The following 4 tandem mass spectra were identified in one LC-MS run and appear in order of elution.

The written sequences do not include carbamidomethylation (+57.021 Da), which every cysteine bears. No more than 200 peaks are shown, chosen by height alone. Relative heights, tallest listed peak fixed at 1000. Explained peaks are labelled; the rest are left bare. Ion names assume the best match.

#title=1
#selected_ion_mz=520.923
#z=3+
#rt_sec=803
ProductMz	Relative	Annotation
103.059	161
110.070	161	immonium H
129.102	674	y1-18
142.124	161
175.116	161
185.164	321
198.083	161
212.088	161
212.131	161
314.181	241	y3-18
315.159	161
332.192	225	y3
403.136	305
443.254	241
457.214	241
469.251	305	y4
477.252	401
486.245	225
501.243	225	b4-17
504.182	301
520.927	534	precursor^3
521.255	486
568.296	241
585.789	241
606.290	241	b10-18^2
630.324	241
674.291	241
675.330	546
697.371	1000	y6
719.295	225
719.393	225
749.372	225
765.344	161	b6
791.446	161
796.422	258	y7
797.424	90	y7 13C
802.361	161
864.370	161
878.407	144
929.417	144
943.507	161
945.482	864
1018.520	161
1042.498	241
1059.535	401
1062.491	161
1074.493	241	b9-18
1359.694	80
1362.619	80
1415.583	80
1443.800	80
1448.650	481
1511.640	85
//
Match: KNQFSCVVEHQGK
Confidence: 90%
Calculated mass: 1559.7515 Da | Species: Cyprinus carpio

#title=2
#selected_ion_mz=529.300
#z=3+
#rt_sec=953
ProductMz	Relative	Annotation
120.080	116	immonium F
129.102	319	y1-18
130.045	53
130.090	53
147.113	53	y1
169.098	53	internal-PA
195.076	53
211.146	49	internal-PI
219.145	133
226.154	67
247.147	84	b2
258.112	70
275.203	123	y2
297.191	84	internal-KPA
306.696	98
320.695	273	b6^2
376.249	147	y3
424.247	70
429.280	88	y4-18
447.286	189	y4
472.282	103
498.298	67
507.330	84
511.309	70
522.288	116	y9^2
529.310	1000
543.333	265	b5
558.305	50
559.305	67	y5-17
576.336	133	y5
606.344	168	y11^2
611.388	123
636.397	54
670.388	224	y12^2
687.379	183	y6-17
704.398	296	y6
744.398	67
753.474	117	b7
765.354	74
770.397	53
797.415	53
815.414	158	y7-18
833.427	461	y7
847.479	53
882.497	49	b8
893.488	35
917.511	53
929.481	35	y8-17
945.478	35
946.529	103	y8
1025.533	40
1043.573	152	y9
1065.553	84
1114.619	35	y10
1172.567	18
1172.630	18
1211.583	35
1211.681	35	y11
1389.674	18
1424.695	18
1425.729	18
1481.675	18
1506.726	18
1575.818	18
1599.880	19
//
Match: FVKPAPIEQEATKK
Confidence: 99%
Calculated mass: 1584.8875 Da

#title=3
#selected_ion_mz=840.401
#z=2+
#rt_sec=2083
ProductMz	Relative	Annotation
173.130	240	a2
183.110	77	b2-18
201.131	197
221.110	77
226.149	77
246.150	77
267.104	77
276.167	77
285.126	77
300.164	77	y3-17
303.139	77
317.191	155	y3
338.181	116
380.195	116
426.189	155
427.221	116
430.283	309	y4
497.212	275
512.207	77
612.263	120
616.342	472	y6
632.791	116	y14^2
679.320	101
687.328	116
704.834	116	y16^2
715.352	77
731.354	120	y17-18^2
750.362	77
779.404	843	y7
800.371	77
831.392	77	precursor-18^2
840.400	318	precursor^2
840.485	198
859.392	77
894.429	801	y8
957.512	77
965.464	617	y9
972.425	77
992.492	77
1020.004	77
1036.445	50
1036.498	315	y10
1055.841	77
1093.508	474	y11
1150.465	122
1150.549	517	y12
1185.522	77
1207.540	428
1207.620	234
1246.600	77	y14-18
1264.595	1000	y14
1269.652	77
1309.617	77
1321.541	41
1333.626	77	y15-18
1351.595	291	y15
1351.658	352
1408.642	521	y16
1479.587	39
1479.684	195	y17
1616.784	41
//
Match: SLAGSGGGGAADYGELAAR
Confidence: 99%
Calculated mass: 1678.7911 Da | Species: Cyprinus carpio

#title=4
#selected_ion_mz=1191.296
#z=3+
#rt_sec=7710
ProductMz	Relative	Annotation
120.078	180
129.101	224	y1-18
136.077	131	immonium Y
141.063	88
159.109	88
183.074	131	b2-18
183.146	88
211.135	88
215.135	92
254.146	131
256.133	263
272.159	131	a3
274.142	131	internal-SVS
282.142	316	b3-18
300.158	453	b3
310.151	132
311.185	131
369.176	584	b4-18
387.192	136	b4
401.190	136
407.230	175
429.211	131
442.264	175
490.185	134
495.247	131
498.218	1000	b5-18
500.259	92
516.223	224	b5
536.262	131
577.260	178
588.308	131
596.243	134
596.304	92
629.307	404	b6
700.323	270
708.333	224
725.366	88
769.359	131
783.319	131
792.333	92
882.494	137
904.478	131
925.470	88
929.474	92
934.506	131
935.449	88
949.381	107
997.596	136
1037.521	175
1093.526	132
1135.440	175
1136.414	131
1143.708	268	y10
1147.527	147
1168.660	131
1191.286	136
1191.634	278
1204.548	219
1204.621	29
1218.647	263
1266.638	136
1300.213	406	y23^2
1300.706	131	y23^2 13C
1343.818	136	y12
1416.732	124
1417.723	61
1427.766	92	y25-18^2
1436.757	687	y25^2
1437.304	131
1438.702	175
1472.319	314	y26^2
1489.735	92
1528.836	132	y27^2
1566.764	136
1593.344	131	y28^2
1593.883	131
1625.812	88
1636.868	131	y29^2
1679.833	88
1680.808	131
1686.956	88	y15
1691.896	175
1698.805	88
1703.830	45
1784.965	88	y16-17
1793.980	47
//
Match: [Acetyl]-ASVSELACIYSALILHDDEVTVTEDKLLALIK
Confidence: 90%
Calculated mass: 3570.8743 Da | Species: Cyprinus carpio

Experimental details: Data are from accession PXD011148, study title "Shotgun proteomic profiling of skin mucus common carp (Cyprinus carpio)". The sample was prepared from Cyprinus carpio. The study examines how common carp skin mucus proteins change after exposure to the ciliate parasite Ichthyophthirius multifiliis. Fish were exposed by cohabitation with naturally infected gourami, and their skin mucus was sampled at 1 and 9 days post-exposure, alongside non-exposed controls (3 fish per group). Digestion protease: trypsin. Measured on TripleTOF 5600.